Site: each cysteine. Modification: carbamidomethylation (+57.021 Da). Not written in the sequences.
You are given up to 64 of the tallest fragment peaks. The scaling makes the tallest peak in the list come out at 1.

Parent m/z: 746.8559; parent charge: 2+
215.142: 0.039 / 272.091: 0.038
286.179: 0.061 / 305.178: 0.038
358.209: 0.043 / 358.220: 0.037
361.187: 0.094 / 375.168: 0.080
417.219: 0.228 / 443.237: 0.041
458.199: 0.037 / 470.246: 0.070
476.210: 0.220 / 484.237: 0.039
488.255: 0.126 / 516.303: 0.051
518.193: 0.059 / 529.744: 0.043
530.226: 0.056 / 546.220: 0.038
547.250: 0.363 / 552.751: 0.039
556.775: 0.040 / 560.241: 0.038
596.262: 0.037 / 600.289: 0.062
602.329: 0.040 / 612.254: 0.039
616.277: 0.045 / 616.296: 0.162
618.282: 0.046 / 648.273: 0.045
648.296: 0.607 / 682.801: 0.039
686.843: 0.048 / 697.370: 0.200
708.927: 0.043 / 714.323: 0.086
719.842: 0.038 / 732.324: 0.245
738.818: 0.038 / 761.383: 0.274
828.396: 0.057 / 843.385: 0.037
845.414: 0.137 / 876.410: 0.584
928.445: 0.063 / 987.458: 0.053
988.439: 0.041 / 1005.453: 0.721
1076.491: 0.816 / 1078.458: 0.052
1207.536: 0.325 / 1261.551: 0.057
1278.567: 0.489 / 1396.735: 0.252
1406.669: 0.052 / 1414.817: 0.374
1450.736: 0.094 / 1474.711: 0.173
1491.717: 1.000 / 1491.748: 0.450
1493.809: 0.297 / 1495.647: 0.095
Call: TLAMAEDLTAN[Deamidated]GER
How sure: high, 98%
Alternative assignments: -
Elemental formula: C60H101N17O25S | Calculated monoisotopic mass: 1491.6875 Da | Mass error: +6.5 ppm | Matched intensity: 57% | Bond coverage: 10 of 13 | Precursor neutral mass: 1491.697 Da | Stretches of unproven order: T1-L2, G12-R14
Assigned peaks:
  361.187 y(3)
  476.210 y(4)
  547.250 y(5)
  648.296 y(6)
  761.383 y(7)
  876.410 y(8)
  1005.453 y(9)
  1076.491 y(10)
  1207.536 y(11)
  1278.567 y(12)
  215.142 b(2)
  286.179 b(3)
  417.219 b(4)
  488.255 b(5)
  732.324 b(7)
  845.414 b(8)
  458.199 y(4)-H2O
  530.226 y(5)-NH3
  987.458 y(9)-H2O
  988.439 y(9)-NH3
  529.744 y(10)-H2O++
  1261.551 y(12)-NH3
  470.246 b(5)-H2O
  714.323 b(7)-H2O
  928.445 b(9)-H2O

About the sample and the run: For digestion, trypsin was used. MS/MS acquired on timsTOF Pro.